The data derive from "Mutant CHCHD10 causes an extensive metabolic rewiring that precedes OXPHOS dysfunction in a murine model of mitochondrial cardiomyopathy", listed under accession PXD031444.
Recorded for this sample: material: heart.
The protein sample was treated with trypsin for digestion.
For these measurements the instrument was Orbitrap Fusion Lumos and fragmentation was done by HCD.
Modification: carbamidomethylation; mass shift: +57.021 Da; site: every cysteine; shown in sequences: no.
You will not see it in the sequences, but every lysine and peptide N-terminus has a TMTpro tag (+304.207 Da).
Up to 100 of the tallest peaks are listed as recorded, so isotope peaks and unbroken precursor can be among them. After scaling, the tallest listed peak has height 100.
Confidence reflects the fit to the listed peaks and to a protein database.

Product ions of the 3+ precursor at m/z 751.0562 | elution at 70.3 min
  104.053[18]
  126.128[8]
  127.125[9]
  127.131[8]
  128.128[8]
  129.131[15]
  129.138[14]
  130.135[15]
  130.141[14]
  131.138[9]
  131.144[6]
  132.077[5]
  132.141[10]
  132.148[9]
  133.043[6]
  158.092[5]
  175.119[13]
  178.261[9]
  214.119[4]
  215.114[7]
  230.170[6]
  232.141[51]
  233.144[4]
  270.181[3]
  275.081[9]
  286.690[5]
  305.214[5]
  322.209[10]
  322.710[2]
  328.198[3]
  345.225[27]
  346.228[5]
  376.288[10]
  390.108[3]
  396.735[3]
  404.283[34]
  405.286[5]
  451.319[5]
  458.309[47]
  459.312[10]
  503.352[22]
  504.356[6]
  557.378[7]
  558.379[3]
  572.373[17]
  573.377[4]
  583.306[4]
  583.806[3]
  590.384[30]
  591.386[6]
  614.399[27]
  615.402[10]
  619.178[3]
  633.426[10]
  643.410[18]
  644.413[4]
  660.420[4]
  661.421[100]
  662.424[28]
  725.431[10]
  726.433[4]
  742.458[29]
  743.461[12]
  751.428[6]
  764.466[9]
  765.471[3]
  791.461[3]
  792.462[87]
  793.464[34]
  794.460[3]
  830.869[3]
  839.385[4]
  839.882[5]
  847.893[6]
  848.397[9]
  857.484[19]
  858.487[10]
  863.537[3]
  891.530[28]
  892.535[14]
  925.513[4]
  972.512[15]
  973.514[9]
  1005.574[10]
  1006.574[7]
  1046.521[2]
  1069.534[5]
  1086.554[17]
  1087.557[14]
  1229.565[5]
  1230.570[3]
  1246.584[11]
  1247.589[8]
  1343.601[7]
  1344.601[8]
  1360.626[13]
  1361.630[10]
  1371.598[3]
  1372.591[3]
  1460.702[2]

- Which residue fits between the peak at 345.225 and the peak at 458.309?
  Observed 113.084, residue mass 113.084, matched to leucine or isoleucine (L/I).

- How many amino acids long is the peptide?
  18 residues.

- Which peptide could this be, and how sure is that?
  1. VVSAMVNCNDDQGVLLGR (0.99)

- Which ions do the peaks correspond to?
  175.119: y1, 232.141: y2, 345.225: y3, 458.309: y4, 557.378: y5, 614.399: y6, 742.458: y7, 857.484: y8, 972.512: y9, 1086.554: y10, 1246.584: y11, 1360.626: y12, 404.283: b1, 503.352: b2, 590.384: b3, 661.421: b4, 792.462: b5, 891.530: b6, 1005.574: b7, 158.092: y1-NH3, 215.114: y2-NH3, 328.198: y3-NH3, 725.431: y7-NH3, 1069.534: y10-NH3, 1229.565: y11-NH3, 1343.601: y12-NH3, 572.373: b3-H2O, 643.410: b4-H2O, 376.288: a1, 633.426: a4, 764.466: a5, 863.537: a6, 214.119: VN internal, 270.181: GVL internal, 275.081: NC internal, 390.108: CND internal, 104.053: imm(M), 133.043: imm(C(cam)), 305.214: cleaved tag, 126.128: tag reporter, 127.125: tag reporter, 127.131: tag reporter, 128.128: tag reporter, 129.131: tag reporter, 129.138: tag reporter, 130.135: tag reporter, 130.141: tag reporter, 131.138: tag reporter, 131.144: tag reporter, 132.141: tag reporter, 132.148: tag reporter, 233.144: y2+i, 346.228: y3+i, 405.286: b1+i, 459.312: y4+i, 504.356: b2+i, 558.379: y5+i, 573.377: b3-H2O+i, 591.386: b3+i, 615.402: y6+i, 644.413: b4-H2O+i, 662.424: b4+i, 726.433: y7-NH3+i, 743.461: y7+i, 765.471: a5+i, 793.464: b5+i, 858.487: y8+i, 892.535: b6+i, 973.514: y9+i, 1006.574: b7+i, 1087.557: y10+i, 1230.570: y11-NH3+i, 1247.589: y11+i, 1344.601: y12-NH3+i, 1361.630: y12+i

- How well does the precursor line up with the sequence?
  Calc. m/z 751.0547, error +2.1 ppm.

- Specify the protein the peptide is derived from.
  Protein-glutamine gamma-glutamyltransferase 2 (Tgm2, P21981), residues 223 to 240.

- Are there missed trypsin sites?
  None present.

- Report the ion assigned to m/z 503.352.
  What appears at m/z 503.352 is b2, namely the first 2 residues (VV), charge 1+.